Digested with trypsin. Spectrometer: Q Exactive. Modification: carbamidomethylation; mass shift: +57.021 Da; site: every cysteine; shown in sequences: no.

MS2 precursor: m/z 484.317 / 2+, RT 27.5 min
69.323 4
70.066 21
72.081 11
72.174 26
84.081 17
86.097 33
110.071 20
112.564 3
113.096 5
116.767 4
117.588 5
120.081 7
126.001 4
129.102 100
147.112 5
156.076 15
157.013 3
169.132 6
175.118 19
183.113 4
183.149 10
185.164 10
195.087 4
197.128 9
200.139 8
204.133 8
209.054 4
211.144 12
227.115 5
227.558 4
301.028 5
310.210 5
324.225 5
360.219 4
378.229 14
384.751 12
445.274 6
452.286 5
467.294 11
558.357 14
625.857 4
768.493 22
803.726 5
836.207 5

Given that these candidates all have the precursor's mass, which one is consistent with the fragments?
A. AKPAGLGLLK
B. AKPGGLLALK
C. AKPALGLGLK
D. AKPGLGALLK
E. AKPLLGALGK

The answer is E, AKPLLGALGK.

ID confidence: 99%
What each peak is: y1 +K 147.112, y2 +G 204.133, y5 +GAL 445.274, y6 +L 558.357, y8 +PL 768.493, y8²⁺ 384.751, b2 +AK 200.139, y1-H2O 129.102, b2-NH3 183.113, int. PLL 324.225, int. PLLGA 452.286, imm P 70.066, imm K-NH3 84.081, imm L/I 86.097